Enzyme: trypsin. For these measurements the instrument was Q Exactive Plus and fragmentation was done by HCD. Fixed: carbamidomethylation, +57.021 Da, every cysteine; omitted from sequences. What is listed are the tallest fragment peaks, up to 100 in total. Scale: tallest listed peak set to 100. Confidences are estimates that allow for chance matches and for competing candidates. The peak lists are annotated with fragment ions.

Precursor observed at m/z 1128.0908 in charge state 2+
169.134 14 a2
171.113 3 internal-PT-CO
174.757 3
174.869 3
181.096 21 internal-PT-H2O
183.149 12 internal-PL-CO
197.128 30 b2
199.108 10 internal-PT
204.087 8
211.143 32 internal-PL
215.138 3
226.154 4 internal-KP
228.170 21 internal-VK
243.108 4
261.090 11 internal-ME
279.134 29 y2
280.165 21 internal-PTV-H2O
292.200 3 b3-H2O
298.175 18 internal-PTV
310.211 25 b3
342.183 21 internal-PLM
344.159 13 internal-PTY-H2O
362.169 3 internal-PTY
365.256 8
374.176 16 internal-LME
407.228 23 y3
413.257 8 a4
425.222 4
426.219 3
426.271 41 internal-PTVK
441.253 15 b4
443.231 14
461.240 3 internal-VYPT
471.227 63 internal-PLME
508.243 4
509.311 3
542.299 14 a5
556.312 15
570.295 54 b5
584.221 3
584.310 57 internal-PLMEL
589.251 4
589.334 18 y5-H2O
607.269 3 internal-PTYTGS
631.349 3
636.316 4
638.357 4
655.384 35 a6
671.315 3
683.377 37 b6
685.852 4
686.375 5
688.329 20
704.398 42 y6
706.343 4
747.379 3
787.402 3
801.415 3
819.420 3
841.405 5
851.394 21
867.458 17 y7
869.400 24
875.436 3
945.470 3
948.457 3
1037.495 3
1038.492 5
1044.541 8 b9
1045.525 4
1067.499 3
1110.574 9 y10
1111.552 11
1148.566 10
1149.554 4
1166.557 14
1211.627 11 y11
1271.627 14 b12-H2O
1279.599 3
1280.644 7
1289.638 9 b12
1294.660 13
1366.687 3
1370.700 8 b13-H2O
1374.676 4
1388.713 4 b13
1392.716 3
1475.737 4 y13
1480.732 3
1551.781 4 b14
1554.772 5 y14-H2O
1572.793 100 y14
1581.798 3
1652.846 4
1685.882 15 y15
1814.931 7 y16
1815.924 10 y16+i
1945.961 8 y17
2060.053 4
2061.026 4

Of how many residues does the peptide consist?
The peptide is 20 residues long.

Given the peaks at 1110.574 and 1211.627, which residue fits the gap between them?
The distance between the peaks is 101.053, which fits the residue mass of threonine (T), 101.048.

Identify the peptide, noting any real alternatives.
#1 VPLMELPTYTGSVYPTVKPY [0.99]

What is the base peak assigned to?
It is y14 at m/z 1572.793: the last 14 residues (PTYTGSVYPTVKPY), charge 1+.

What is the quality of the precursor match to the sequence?
Theoretical m/z = 1128.0870, thus error = +3.3 ppm.